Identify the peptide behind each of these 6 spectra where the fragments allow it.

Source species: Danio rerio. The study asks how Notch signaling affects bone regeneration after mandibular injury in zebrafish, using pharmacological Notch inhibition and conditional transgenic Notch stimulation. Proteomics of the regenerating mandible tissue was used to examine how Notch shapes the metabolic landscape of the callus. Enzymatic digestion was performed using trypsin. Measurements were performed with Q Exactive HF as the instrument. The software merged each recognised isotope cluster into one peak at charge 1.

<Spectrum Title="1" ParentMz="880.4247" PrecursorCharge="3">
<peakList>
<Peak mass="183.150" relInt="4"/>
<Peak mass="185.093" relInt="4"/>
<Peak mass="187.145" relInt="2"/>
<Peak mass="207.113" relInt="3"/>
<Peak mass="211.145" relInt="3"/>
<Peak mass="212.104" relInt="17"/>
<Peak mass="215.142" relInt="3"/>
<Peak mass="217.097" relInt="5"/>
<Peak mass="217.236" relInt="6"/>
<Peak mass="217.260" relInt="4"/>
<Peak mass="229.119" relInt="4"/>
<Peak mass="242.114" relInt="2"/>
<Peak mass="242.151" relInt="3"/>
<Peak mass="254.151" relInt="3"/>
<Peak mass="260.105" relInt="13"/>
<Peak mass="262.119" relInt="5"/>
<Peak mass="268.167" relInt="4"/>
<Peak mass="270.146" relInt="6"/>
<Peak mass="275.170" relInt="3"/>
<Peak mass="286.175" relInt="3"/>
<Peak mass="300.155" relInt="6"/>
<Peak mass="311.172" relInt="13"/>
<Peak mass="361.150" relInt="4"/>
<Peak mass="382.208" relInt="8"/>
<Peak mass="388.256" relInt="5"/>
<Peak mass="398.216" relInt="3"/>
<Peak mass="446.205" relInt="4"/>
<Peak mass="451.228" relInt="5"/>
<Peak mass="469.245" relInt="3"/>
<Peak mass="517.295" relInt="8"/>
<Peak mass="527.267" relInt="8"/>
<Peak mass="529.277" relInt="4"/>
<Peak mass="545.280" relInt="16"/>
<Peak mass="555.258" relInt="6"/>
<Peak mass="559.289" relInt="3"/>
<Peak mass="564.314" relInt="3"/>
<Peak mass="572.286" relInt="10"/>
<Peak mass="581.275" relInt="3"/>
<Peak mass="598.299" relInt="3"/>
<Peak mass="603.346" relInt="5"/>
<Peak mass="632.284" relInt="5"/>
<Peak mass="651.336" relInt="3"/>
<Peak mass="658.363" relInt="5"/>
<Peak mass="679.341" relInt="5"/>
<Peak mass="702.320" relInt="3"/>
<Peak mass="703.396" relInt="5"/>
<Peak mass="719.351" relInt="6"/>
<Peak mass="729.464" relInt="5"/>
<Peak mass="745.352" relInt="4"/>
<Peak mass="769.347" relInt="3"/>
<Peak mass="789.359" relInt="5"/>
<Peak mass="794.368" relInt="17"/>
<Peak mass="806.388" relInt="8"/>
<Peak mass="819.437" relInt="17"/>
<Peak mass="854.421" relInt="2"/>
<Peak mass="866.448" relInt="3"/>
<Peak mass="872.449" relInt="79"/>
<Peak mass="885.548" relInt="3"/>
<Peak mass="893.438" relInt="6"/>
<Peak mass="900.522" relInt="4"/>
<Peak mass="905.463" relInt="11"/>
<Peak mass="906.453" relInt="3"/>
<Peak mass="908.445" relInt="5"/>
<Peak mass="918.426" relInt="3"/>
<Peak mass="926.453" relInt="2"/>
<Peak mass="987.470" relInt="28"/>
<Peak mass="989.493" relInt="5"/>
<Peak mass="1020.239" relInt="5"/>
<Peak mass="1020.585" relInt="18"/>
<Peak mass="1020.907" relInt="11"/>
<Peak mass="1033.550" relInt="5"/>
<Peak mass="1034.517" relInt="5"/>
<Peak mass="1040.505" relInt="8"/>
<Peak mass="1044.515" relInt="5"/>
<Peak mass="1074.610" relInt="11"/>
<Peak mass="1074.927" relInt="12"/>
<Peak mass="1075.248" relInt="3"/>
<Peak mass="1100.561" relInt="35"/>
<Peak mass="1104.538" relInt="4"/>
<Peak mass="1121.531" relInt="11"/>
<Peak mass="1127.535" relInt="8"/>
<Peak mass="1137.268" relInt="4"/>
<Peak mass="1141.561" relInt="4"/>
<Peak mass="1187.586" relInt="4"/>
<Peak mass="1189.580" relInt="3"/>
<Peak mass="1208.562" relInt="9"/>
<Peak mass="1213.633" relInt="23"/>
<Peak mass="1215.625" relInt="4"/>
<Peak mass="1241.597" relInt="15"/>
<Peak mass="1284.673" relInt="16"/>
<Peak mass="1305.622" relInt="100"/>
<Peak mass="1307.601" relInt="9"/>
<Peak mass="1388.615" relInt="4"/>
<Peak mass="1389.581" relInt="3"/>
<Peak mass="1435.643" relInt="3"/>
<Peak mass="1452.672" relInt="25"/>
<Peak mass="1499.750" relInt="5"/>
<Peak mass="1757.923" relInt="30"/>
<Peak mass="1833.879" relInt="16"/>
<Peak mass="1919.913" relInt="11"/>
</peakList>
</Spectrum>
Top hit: FNPNVFSPGVQFPSSESDSVELQK
Posterior probability: 0.99
Calculated monoisotopic mass: 2638.2551 Da
Mass error: -1.1 ppm
Matched intensity: 32%
Bond coverage: 14 of 23
Order taken from the database: F1-N2, P3-V5, P8-Q11, S17-D18, S19-V20, Q23-K24
Ion assignments: 275.170 (y2+), 388.256 (y3+), 517.295 (y4+), 703.396 (y6+), 905.463 (y8+), 1034.517 (y9+), 1121.531 (y10+), 1208.562 (y11+), 1305.622 (y12+), 1452.672 (y13+), 1833.879 (y17+), 1189.580 (y22++), 262.119 (b2+), 572.286 (b5+), 719.351 (b6+), 806.388 (b7+), 1187.586 (b11+), 1435.643 (y13-NH3+), 908.445 (y17-H2O++), 555.258 (b5-NH3+), 702.320 (b6-NH3+), 789.359 (b7-NH3+), 242.114 (internal SPG), 254.151 (internal PGV), 311.172 (internal PNV), 382.208 (internal PGVQ), 529.277 (internal PGVQF)

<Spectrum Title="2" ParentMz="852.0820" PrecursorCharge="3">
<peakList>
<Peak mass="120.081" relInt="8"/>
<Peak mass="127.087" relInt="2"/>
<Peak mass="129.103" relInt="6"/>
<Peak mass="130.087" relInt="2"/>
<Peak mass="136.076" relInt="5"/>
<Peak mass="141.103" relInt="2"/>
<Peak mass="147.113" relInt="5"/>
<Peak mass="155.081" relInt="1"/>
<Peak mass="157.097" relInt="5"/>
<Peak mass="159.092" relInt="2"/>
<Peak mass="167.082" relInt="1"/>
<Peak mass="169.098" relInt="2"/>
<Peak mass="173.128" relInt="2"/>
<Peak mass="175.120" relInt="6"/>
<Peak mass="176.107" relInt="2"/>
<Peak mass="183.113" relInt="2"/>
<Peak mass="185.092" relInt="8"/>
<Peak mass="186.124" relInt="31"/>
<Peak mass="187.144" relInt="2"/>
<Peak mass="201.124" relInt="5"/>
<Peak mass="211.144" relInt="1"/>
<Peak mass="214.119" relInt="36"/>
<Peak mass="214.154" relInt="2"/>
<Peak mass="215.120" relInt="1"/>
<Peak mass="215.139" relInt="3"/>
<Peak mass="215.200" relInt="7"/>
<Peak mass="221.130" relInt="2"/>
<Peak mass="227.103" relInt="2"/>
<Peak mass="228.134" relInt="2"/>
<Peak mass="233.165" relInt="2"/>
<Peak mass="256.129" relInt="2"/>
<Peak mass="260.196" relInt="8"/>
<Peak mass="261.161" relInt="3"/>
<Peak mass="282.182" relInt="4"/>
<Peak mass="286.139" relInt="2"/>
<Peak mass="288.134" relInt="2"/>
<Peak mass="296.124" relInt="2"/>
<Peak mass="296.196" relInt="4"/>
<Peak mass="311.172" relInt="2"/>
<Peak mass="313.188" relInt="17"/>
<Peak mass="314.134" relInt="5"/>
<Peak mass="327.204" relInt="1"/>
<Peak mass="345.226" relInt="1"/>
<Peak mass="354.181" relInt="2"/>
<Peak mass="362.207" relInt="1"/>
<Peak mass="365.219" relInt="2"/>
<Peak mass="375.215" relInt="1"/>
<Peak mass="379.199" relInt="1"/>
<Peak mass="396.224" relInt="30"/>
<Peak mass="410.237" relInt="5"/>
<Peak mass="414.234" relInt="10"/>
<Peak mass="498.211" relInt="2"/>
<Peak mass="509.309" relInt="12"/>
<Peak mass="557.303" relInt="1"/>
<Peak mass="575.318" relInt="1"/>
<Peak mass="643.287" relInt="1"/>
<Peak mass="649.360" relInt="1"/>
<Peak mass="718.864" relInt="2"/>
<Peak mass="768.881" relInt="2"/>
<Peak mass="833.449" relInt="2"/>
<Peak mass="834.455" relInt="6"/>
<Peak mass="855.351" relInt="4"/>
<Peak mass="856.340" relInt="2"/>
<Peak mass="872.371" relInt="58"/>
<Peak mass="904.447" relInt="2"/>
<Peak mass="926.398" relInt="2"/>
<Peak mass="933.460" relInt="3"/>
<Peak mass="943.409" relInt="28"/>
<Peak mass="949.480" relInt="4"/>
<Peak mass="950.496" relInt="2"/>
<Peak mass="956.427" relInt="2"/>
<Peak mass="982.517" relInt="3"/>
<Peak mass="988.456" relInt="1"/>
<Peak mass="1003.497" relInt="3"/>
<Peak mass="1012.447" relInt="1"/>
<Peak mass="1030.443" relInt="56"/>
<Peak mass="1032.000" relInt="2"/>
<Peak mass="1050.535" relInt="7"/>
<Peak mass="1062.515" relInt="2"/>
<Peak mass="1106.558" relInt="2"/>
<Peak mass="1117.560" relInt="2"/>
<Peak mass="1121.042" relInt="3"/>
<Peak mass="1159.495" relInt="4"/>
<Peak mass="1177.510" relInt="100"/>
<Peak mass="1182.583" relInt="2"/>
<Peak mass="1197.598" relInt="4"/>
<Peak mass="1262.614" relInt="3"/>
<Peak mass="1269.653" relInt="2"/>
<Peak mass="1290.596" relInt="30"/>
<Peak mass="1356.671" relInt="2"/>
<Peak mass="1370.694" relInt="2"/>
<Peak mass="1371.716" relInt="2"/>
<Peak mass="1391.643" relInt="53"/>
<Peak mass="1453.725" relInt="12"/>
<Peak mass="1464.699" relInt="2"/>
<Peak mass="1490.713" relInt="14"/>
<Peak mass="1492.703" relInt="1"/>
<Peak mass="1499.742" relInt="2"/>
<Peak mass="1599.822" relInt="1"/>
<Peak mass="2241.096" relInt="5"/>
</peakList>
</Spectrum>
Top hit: SPEPSESELVETSSIHEEVLDLK
Posterior probability: 0.90
Calculated monoisotopic mass: 2553.2334 Da
Mass error: -3.6 ppm
Matched intensity: 10%
Bond coverage: 11 of 22
Order taken from the database: S1-P2, P4-S5, E6-L9, S13-I15, H16-L20
Ion assignments: 147.113 (y1+), 260.196 (y2+), 375.215 (y3+), 982.517 (y8+), 1269.653 (y11+), 1370.694 (y12+), 1499.742 (y13+), 2241.096 (y20+), 1121.042 (y20++), 185.092 (b2+), 314.134 (b3+), 498.211 (b5+), 956.427 (b9+), 129.103 (y1-H2O+), 130.087 (y1-NH3+), 414.234 (y7-H2O++), 167.082 (b2-H2O+), 296.124 (b3-H2O+), 157.097 (a2+), 286.139 (a3+)

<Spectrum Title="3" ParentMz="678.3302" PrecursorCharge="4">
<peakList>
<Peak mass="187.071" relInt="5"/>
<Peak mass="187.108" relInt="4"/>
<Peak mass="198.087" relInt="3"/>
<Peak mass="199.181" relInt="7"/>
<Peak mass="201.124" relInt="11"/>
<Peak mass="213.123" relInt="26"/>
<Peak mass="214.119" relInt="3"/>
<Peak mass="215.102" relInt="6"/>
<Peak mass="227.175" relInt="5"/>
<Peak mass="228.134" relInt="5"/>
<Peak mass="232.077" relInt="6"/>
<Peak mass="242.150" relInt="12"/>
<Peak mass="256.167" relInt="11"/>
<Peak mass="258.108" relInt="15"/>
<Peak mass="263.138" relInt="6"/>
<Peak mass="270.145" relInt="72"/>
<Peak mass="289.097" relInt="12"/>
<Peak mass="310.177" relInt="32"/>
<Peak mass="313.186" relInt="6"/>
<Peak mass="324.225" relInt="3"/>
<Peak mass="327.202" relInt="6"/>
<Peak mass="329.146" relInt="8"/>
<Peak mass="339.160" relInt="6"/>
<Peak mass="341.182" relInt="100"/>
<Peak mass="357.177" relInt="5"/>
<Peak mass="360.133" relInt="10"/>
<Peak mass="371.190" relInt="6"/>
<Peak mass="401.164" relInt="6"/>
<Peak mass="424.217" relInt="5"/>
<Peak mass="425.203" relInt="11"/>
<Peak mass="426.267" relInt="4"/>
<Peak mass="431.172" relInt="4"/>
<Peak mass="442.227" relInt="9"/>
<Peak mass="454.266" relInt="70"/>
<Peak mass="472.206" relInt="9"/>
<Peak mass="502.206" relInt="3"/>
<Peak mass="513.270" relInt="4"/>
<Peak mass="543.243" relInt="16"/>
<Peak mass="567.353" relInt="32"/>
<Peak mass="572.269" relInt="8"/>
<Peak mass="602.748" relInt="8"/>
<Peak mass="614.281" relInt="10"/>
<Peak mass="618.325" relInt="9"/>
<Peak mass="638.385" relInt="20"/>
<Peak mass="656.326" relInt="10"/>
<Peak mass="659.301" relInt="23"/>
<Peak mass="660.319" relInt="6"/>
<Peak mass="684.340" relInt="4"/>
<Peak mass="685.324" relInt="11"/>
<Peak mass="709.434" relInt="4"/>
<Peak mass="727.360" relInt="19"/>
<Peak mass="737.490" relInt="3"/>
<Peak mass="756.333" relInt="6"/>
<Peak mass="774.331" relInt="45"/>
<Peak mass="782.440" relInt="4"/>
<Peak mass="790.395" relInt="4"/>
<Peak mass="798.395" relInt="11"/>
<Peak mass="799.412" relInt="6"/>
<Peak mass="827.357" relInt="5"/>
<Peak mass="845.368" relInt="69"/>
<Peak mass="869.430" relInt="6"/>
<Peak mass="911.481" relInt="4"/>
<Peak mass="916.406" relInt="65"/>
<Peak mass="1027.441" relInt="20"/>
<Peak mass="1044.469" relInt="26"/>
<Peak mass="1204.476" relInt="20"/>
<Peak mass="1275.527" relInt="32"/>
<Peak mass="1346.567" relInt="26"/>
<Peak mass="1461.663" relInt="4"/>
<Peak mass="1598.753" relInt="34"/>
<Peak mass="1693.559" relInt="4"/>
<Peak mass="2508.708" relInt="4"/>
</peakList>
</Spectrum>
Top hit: (+42.01)-AVGALLAAADVDAALAAC(+57.02)QAADSFDYK
Posterior probability: 0.99
Calculated monoisotopic mass: 2709.2956 Da
Mass error: -1.4 ppm
Matched intensity: 76%
Bond coverage: 17 of 26
Order taken from the database: A1-V2, A8-L15, Y26-K27
Ion assignments: 310.177 (y2+), 425.203 (y3+), 572.269 (y4+), 659.301 (y5+), 774.331 (y6+), 845.368 (y7+), 916.406 (y8+), 1044.469 (y9+), 602.748 (y10++), 1275.527 (y11+), 1346.567 (y12+), 213.123 (b2+), 270.145 (b3+), 341.182 (b4+), 454.266 (b5+), 567.353 (b6+), 638.385 (b7+), 827.357 (y7-H2O+), 1027.441 (y9-NH3+), 242.150 (a3+), 313.186 (a4+), 187.071 (internal AD), 187.108 (internal DV-CO), 199.181 (internal LL-CO), 214.119 (internal AAA), 215.102 (internal DV), 227.175 (internal LL), 228.134 (internal VGA), 232.077 (internal AC(+57.02)), 256.167 (internal LAA), 258.108 (internal AAD), 289.097 (internal C(+57.02)Q), 327.202 (internal LAAA), 329.146 (internal AAAD), 357.177 (internal AADV), 360.133 (internal AC(+57.02)Q), 371.190 (internal DAAL), 401.164 (internal ADVD), 431.172 (internal AAC(+57.02)Q)

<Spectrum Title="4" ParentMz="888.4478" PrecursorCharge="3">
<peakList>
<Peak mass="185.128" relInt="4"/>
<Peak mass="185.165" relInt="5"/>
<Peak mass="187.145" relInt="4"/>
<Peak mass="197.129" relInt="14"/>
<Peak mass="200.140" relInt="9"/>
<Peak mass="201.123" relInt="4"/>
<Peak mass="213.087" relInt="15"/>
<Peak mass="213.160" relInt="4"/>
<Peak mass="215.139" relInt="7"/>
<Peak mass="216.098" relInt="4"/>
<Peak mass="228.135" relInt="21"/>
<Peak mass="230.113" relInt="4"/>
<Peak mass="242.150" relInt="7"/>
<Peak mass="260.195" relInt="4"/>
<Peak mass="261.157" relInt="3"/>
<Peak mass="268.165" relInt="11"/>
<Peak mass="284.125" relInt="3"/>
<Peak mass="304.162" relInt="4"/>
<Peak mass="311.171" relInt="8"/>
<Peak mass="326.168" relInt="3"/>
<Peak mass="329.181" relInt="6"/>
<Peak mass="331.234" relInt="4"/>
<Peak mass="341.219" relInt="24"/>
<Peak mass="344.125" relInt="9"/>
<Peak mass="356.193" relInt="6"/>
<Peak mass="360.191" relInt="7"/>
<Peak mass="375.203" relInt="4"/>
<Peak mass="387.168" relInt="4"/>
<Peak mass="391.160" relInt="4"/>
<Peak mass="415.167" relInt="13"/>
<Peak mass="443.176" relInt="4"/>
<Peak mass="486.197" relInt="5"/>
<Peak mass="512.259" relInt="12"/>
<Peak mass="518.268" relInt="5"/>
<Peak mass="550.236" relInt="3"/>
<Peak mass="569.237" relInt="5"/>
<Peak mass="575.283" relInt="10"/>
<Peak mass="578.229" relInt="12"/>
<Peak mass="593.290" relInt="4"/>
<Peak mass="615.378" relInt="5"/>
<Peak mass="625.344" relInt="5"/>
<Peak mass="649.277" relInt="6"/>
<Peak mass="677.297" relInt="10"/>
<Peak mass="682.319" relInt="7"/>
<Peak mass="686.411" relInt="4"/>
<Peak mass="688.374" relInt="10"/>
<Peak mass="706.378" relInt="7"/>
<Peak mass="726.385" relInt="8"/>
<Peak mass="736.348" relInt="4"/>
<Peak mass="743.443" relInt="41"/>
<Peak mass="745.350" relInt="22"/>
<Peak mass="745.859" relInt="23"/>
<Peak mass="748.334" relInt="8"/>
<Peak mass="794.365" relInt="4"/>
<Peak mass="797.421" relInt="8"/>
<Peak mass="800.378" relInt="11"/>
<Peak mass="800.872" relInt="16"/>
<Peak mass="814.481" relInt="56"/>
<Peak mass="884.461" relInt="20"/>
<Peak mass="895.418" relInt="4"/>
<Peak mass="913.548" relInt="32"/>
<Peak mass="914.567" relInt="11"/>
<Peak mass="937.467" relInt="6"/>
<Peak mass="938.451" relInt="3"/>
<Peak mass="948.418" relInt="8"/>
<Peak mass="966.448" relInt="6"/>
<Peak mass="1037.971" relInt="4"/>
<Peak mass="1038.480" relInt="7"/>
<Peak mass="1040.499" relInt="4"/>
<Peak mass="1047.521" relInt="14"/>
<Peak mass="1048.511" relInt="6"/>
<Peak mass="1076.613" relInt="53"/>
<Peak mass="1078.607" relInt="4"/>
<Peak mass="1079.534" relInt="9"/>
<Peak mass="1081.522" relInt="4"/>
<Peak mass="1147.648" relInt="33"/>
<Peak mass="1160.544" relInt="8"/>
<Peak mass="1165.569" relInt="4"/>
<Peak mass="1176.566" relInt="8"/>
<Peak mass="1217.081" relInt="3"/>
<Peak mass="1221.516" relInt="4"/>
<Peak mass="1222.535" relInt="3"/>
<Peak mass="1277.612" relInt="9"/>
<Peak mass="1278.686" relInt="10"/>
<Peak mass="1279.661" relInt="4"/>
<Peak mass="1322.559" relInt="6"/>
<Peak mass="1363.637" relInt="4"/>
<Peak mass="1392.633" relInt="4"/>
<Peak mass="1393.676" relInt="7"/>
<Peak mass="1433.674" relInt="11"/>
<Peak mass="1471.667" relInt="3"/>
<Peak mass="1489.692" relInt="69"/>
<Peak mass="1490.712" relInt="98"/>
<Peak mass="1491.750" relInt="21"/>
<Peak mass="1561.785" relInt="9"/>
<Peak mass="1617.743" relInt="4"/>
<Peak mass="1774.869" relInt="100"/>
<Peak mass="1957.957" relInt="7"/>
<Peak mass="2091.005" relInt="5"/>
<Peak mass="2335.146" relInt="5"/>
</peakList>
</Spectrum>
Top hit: LSQYTLLNLQPDTEYSATLHAER
Posterior probability: 0.99
Calculated monoisotopic mass: 2662.3239 Da
Mass error: -0.9 ppm
Matched intensity: 27%
Bond coverage: 17 of 22
Order taken from the database: L1-S2, Y4-T5, L7-L9, E22-R23
Ion assignments: 304.162 (y2+), 375.203 (y3+), 512.259 (y4+), 625.344 (y5+), 726.385 (y6+), 797.421 (y7+), 884.461 (y8+), 1047.521 (y9+), 1176.566 (y10+), 1277.612 (y11+), 1392.633 (y12+), 1489.692 (y13+), 745.350 (y13++), 1617.743 (y14+), 1957.957 (y17+), 2335.146 (y20+), 201.123 (b2+), 329.181 (b3+), 593.290 (b5+), 706.378 (b6+), 1471.667 (y13-H2O+), 736.348 (y13-H2O++), 800.378 (y14-H2O++), 800.872 (y14-NH3++), 311.171 (b3-H2O+), 575.283 (b5-H2O+), 688.374 (b6-H2O+), 341.219 (internal LLN), 356.193 (internal NLQ), 443.176 (internal PDTE)

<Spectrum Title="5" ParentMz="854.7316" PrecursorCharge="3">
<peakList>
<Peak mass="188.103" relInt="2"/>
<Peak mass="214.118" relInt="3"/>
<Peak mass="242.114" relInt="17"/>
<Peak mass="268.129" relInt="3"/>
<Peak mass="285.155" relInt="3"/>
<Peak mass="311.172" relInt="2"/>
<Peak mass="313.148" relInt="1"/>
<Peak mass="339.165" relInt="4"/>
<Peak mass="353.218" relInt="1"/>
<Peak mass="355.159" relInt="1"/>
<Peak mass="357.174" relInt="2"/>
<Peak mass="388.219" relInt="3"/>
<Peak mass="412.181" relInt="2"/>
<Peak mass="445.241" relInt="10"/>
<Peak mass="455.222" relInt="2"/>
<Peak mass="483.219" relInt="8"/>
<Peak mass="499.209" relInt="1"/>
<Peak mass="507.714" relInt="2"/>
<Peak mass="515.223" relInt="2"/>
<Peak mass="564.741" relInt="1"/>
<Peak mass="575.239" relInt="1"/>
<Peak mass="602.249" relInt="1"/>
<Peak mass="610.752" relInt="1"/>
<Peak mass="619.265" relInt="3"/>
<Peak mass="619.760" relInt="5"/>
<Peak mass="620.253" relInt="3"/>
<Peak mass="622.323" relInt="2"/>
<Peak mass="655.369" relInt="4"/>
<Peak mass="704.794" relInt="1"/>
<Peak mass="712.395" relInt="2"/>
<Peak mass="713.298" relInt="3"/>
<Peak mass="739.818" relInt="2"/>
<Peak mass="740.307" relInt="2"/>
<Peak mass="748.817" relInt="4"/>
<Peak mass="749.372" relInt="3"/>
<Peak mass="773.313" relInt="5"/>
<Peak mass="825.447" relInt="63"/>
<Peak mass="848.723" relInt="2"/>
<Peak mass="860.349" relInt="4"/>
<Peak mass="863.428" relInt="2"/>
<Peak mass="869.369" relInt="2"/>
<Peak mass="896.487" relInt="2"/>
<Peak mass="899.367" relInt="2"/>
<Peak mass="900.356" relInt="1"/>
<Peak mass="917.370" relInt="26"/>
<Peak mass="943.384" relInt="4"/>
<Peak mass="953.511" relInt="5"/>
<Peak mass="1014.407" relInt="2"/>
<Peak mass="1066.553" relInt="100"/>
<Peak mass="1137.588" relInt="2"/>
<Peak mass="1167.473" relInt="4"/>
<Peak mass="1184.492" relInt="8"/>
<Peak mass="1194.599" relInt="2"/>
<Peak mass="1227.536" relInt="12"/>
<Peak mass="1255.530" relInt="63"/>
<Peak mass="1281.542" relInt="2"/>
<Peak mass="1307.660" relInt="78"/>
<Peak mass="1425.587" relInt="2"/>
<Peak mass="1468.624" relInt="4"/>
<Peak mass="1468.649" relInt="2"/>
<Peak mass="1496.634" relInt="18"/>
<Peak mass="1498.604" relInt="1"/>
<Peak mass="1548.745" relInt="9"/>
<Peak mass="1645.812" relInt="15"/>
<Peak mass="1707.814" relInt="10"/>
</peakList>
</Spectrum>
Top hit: KAEMC(+57.02)AMQC(+57.02)FAPAVMEYIQKR
Posterior probability: 0.60
Ion assignments: 1066.553 (y8+), 1137.588 (y9+), 620.253 (b5+), 1425.587 (b12+), 713.298 (b12++), 1496.634 (b13+), 748.817 (b13++), 311.172 (b3-H2O+), 602.249 (b5-H2O+), 704.794 (b12-NH3++), 739.818 (b13-H2O++), 740.307 (b13-NH3++), 1468.624 (a13+), 848.723 (parent-H2O+++)

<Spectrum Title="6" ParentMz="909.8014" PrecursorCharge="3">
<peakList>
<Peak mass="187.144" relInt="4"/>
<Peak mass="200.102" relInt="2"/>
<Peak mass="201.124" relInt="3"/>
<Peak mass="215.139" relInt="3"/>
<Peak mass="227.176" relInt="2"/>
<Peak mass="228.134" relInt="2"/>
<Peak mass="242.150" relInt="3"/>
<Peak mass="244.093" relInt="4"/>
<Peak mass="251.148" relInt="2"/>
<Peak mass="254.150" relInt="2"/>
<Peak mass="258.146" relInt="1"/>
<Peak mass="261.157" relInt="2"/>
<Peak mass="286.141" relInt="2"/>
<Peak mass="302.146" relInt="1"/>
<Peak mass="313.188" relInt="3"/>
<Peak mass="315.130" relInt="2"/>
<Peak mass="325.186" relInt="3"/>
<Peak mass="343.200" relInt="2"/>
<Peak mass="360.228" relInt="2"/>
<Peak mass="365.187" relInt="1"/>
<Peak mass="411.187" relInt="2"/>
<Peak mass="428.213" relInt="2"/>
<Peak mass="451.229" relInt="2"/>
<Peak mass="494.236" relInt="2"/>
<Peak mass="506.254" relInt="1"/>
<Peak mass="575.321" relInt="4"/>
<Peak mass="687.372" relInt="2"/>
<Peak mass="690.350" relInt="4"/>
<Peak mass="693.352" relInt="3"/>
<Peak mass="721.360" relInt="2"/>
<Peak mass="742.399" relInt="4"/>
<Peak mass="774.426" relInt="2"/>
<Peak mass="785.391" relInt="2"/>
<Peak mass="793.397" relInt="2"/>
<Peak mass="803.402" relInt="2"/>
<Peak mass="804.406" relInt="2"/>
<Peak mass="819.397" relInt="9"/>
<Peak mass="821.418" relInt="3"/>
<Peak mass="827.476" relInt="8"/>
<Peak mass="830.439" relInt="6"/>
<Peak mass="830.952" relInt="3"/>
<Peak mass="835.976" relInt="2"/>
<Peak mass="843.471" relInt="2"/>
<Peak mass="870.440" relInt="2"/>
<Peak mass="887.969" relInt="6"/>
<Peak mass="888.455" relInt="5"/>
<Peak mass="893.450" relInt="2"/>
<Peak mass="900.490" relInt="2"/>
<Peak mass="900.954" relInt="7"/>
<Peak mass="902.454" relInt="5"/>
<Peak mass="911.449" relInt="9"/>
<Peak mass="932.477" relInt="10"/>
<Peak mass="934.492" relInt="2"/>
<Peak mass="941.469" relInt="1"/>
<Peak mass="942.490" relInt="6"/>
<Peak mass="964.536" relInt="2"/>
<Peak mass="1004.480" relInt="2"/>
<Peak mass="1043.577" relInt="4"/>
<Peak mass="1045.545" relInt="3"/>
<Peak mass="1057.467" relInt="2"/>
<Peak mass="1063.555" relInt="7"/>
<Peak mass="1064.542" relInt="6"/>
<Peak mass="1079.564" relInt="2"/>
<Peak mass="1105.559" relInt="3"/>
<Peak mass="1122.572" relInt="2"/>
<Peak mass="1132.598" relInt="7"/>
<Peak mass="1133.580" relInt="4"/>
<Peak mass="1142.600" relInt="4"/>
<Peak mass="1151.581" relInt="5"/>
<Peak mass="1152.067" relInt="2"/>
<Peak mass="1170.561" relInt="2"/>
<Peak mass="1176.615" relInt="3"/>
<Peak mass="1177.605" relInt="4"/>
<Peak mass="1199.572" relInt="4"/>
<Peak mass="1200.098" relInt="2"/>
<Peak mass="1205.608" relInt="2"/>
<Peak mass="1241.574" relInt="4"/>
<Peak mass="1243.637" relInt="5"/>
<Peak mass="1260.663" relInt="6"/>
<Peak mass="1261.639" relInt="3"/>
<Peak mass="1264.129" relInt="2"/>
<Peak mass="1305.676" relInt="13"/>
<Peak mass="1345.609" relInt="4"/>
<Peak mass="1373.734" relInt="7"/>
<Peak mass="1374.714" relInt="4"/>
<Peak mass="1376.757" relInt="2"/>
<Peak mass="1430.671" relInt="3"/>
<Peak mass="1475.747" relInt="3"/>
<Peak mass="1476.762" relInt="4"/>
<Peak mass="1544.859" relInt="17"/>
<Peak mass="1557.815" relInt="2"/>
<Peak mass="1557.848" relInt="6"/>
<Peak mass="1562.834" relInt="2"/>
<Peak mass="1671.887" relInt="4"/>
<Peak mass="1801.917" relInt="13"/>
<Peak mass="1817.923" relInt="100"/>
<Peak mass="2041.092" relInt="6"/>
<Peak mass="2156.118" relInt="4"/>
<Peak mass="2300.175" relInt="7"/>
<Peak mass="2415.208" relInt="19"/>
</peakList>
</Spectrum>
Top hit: LAQDGSDNQQIALLQSLLEDANSRK
Posterior probability: 0.99
Calculated monoisotopic mass: 2726.3835 Da
Mass error: -0.4 ppm
Matched intensity: 27%
Bond coverage: 15 of 24
Order taken from the database: L1-Q3, G5-S6, N8-Q10, A21-K25
Ion assignments: 575.321 (y5+), 690.350 (y6+), 819.397 (y7+), 932.477 (y8+), 1045.545 (y9+), 1132.598 (y10+), 1260.663 (y11+), 1373.734 (y12+), 687.372 (y12++), 1557.848 (y14+), 835.976 (y15++), 2041.092 (y18+), 2156.118 (y19+), 2300.175 (y21+), 2415.208 (y22+), 313.188 (b3+), 428.213 (b4+), 1057.467 (b10+), 1170.561 (b11+), 1241.574 (b12+), 1243.637 (y11-NH3+), 827.476 (y15-NH3++), 1199.572 (y22-NH3++), 411.187 (b4-NH3+), 315.130 (internal AQD)